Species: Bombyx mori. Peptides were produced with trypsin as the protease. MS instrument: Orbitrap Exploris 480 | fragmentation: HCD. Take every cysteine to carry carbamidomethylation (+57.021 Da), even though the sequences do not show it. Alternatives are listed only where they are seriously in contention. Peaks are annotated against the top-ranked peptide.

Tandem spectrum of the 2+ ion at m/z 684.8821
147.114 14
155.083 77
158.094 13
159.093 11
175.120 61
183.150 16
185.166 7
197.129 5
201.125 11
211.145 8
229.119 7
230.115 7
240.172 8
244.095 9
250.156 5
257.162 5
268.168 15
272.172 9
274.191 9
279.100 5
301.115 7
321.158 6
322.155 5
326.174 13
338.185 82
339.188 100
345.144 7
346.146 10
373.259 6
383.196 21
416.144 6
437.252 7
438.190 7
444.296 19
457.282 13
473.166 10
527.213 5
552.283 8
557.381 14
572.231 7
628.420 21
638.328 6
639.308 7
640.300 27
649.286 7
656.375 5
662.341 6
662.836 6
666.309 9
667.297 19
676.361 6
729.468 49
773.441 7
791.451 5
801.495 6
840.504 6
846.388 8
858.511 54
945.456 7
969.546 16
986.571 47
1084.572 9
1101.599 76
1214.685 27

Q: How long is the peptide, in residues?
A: Peptide length = 13 residues.

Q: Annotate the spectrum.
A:
155.083: b2
1101.599: y10
175.120: y1
858.511: y8
729.468: y7
986.571: y9
640.300: b6
1214.685: y11
628.420: y6
383.196: b4
444.296: y4
969.546: y9-NH3
183.150: internal-PL-CO
268.168: b3
557.381: y5
326.174: internal-PLD
158.094: y1-NH3
201.125: internal-LD-CO
1084.572: y10-NH3
274.191: y2
244.095: internal-DQ
211.145: internal-PL
240.172: a3
229.119: internal-LD
840.504: y8-H2O
373.259: y3
250.156: b3-H2O
257.162: y2-NH3
656.375: y12^2+

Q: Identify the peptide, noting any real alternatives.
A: GPLDQETAIAVVR 0.99

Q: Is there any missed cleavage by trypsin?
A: No missed sites.